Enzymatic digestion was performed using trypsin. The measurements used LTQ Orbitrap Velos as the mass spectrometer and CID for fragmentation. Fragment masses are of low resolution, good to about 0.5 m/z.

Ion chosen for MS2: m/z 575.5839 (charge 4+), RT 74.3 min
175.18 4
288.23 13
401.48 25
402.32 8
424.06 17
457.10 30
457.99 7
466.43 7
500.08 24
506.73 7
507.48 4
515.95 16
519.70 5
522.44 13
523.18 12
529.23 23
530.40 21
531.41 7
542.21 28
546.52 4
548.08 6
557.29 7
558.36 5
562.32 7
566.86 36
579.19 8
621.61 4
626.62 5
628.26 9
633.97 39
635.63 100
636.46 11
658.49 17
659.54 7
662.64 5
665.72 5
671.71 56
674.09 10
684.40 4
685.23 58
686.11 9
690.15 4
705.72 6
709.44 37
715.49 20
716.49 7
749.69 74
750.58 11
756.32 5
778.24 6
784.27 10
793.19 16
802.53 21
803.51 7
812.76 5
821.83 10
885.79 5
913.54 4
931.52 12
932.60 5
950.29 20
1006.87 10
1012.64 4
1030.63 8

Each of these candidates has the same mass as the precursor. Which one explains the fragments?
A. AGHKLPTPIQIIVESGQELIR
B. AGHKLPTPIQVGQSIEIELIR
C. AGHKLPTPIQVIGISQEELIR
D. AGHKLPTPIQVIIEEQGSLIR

Answer: A
Matching the b and y ions to the spectrum gives 32 for A, 17 for B, 20 for C and 21 for D.

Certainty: near certain
Peak labels:
mz,ion
175.18,y_1+
288.23,y_2+
401.48,y_3+
530.40,y_4+
658.49,y_5+
715.49,y_6+
931.52,y_8+
466.43,y_8++
1030.63,y_9+
515.95,y_9++
507.48,b_5+
522.44,b_10++
579.19,b_11++
635.63,b_12++
424.06,b_12+++
685.23,b_13++
457.10,b_13+++
500.08,b_14+++
793.19,b_15++
529.23,b_15+++
821.83,b_16++
885.79,b_17++
950.29,b_18++
633.97,b_18+++
1006.87,b_19++
671.71,b_19+++
709.44,b_20+++
913.54,y_8-H2O+
1012.64,y_9-H2O+
784.27,b_15-H2O++
749.69,y_13++ or b_14++
802.53,y_7+ or b_8+
402.32,y_3+ iso1
531.41,y_4+ iso1
659.54,y_5+ iso1
716.49,y_6+ iso1
932.60,y_8+ iso1